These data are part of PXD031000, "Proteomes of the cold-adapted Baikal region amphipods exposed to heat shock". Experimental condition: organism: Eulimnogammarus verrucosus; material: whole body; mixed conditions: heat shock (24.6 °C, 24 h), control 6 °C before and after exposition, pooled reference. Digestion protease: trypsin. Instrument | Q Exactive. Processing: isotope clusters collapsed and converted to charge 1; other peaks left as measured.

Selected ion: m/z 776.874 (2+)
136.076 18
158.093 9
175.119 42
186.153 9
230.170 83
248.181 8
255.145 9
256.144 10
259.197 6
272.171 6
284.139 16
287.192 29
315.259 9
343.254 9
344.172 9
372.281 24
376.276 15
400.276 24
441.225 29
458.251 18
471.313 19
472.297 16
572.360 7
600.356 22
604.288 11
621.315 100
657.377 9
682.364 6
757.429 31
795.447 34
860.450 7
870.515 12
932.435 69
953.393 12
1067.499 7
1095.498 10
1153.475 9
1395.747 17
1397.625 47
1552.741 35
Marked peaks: 175.119 is y1; 458.251 is y3; 621.315 is y4; 953.393 is y7; 1153.475 is y9; 287.192 is b1; 400.276 is b2; 471.313 is b3; 600.356 is b4; 657.377 is b5; 932.435 is b7; 1095.498 is b8; 158.093 is y1-NH3; 344.172 is y2-NH3; 441.225 is y3-NH3; 604.288 is y4-NH3; 259.197 is a1; 372.281 is a2; 572.360 is a4; 1067.499 is a8; 1552.741 is parent; 256.144 is internal PW-CO; 284.139 is internal PW; 136.076 is imm. Y; 230.170 is cleaved tag
Possible identities:
* (+229.16)-GIAEGC(+57.02)DYPWR - 99%
Molecular formula: C66[13C]4H102N17[15N]O20S | Matched intensity: 73% | Bonds covered: 8 of 10 | Precursor neutral mass: 1551.733 Da | Order not shown by the fragments: C6-D7, P9-W10